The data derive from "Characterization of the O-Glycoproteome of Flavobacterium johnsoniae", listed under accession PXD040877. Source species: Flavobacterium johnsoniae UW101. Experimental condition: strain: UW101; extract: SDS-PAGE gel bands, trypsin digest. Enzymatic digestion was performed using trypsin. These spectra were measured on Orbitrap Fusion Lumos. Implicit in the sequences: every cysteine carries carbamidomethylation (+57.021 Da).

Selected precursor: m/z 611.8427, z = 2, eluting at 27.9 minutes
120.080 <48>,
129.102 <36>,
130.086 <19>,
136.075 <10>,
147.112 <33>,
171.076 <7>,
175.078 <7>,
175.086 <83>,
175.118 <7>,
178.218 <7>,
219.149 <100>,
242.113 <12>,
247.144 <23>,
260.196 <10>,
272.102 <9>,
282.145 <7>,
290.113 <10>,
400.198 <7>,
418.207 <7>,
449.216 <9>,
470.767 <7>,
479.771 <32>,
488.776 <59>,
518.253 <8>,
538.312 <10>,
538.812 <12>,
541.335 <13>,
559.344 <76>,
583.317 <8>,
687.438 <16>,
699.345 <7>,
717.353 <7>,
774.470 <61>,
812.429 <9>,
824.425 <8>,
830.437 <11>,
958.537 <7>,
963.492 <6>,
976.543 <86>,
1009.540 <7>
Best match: FVW(ox)SKPTTIK 90%
Matched intensity: 76% | Backbone bonds with an ion: 7 of 9 | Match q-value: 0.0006 | Species: Flavobacterium johnsoniae | Order not fixed by the main ion series: P6-T8
Peak annotations: {"y1": 147.112, "y2": 260.196, "y5": 559.344, "y6": 687.438, "y7": 774.470, "y8": 976.543, "y8(2+)": 488.776, "y9(2+)": 538.312, "b2": 247.144, "b3": 449.216, "b8": 963.492, "y1-H2O": 129.102, "y1-NH3": 130.086, "y5-H2O": 541.335, "y8-H2O": 958.537, "y8-H2O(2+)": 479.771, "a2": 219.149, "internal W(ox)S-H2O": 272.102, "internal W(ox)S": 290.113, "internal W(ox)SK-H2O": 400.198, "internal W(ox)SK": 418.207, "immonium F": 120.080, "y9(2+) M+1": 538.812}